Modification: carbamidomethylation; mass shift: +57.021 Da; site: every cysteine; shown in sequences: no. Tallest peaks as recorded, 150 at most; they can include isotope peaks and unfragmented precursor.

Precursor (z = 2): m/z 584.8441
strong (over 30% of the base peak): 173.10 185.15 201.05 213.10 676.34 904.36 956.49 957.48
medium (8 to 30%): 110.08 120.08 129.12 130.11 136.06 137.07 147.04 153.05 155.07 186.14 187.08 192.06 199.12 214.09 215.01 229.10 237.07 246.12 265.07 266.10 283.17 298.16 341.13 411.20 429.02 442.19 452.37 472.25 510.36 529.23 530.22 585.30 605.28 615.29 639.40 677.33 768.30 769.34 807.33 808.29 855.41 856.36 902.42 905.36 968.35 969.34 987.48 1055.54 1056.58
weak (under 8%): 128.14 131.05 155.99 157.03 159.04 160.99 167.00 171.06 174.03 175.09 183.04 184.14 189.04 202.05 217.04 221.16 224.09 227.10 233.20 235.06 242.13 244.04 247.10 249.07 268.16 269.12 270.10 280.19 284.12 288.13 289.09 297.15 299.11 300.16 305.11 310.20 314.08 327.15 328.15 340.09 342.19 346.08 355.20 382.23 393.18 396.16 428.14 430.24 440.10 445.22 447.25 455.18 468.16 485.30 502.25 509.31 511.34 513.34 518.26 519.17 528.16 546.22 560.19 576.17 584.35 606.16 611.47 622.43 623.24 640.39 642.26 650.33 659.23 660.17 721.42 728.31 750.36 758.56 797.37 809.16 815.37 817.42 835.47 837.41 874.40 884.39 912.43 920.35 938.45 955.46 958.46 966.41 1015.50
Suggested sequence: IVTSEEVIIR(+10)
Posterior probability: 0.99
Mods: a heavy SILAC label on R10
Monoisotopic mass: 1167.6739 Da
Bond coverage: 8 of 9
Taxon: Homo sapiens
Stretches of unproven order: I9-R10
Assigned peaks: y8 956.49; a2 or y1 185.15; y8 iso1 957.48; b2 213.10; y7 855.41; y6 768.30; y5 639.40; y7 iso1 856.36; y4 510.36; y9 1055.54; y2 298.16; y6 iso1 769.34; y3 411.20; y9 iso1 1056.58; y8-H2O 938.45; y5 iso1 640.39; b3 314.08; b6 659.23; y4 iso1 511.34; y6-H2O 750.36; y7-H2O 837.41; y2-H2O 280.19

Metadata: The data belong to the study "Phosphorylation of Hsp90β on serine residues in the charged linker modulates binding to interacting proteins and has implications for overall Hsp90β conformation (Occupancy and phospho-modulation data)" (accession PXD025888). The sample was obtained from Homo sapiens. Instrument for these spectra: Orbitrap Fusion. Fragment tolerance: 0.5 m/z.